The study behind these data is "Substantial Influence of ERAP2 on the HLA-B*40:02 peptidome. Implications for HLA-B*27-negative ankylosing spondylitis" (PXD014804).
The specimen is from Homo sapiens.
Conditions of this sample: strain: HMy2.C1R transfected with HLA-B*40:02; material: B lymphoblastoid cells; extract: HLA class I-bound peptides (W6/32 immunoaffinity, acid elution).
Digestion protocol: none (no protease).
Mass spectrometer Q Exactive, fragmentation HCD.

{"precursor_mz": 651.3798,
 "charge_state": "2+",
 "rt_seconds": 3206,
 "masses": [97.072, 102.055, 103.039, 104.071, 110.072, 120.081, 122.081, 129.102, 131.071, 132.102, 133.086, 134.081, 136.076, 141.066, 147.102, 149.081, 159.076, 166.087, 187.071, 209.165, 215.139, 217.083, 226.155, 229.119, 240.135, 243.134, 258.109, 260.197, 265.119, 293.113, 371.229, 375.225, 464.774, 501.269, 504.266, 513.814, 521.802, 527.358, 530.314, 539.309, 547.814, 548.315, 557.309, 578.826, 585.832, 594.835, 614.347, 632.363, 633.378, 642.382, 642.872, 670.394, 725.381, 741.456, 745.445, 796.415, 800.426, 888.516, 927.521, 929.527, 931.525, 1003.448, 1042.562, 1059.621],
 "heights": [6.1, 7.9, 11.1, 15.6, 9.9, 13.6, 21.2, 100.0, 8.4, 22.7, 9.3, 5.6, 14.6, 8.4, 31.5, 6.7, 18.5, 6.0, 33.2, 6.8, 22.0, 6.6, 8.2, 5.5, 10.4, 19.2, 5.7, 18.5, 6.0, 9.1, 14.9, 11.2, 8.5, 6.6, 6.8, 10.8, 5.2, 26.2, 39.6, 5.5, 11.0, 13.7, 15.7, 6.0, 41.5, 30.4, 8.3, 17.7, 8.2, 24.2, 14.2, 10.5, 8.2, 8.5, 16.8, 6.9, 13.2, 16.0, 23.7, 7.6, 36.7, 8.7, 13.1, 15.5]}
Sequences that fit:
1. LEKWLKEDKL [99%]
Modifications: none
Molecular formula: C61H100N14O17
Intensity explained: 39%
Cleavages seen: 9 of 9
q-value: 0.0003
Neutral mass: 1300.745 Da
Order taken from the database: none
Interpreted peaks:
m/z 132.102: y1
m/z 260.197: y2
m/z 375.225: y3
m/z 504.266: y4
m/z 632.363: y5
m/z 745.445: y6
m/z 931.525: y7
m/z 1059.621: y8
m/z 530.314: y8^2
m/z 594.835: y9^2
m/z 243.134: b2
m/z 371.229: b3
m/z 557.309: b4
m/z 670.394: b5
m/z 1042.562: b8
m/z 585.832: b9^2
m/z 614.347: y5-18
m/z 521.802: y8-17^2
m/z 215.139: a2
m/z 501.269: internal KEDK
m/z 102.055: imm(E)